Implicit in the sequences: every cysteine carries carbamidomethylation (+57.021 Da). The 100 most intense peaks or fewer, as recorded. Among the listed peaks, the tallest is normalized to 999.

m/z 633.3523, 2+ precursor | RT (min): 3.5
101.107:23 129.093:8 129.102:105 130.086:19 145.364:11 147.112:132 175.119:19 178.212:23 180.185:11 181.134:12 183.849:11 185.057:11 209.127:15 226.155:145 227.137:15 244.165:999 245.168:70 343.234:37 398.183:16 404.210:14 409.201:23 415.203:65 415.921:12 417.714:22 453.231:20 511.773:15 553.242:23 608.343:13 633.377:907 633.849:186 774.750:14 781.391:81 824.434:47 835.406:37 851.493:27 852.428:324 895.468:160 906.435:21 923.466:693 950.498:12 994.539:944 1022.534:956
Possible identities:
1. SNGRPPTAAAVPK (confidence 99%)
Modifications: none | Monoisotopic mass: 1264.6888 Da | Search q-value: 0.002 | Measured neutral mass: 1264.690 Da | Order not shown by the fragments: S1-R4, P5-A8
Peaks accounted for: 101.107 [imm. K] | 129.102 [y1-H2O+] | 130.086 [y1-NH3+] | 147.112 [y1+] | 185.057 [b2-NH3+] | 226.155 [y2-H2O+] | 227.137 [y2-NH3+] | 244.165 [y2+] | 245.168 [y2+ iso1] | 343.234 [y3+] | 415.203 [b4+] | 417.714 [b9-H2O++] | 453.231 [b10-H2O++] | 511.773 [b11++] | 781.391 [b8+] | 824.434 [a9+] | 835.406 [b9-NH3+] | 851.493 [y9+] | 852.428 [b9+] | 895.468 [a10+] | 906.435 [b10-NH3+] | 923.466 [b10+] | 994.539 [a11+] | 1022.534 [b11+]

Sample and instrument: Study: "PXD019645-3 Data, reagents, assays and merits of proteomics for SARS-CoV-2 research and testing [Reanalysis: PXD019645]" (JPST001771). The proteins underwent trypsin digestion. Which instrument? Orbitrap Fusion Lumos.